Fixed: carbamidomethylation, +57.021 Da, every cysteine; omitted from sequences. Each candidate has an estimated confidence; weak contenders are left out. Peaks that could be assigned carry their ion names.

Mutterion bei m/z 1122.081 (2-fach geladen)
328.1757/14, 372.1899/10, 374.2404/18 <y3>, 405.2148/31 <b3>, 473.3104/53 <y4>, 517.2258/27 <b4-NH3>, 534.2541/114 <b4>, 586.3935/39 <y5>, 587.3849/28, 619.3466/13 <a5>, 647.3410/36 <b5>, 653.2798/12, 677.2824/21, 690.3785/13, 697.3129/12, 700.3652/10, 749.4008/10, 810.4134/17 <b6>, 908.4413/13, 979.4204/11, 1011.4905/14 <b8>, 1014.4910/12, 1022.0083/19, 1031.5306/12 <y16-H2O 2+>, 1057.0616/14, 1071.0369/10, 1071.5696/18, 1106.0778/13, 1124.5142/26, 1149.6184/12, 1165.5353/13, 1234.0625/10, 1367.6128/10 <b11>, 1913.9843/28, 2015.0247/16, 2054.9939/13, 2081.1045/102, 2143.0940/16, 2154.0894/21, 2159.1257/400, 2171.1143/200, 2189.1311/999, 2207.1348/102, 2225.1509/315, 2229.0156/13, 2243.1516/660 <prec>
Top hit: YLQEIYNSNNQK(hex)IVNLK
Match confidence: 0.40
Other candidates: other - 0.60
Precursor neutral mass: 2242.147 Da

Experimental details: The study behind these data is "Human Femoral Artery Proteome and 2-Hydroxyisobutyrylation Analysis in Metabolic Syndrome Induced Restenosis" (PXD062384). The sample was taken from Homo sapiens. Proteolysis was carried out with trypsin. Mass spectrometer used: timsTOF Pro. Where isotope peaks gave a fragment's charge, it was converted to its singly charged m/z.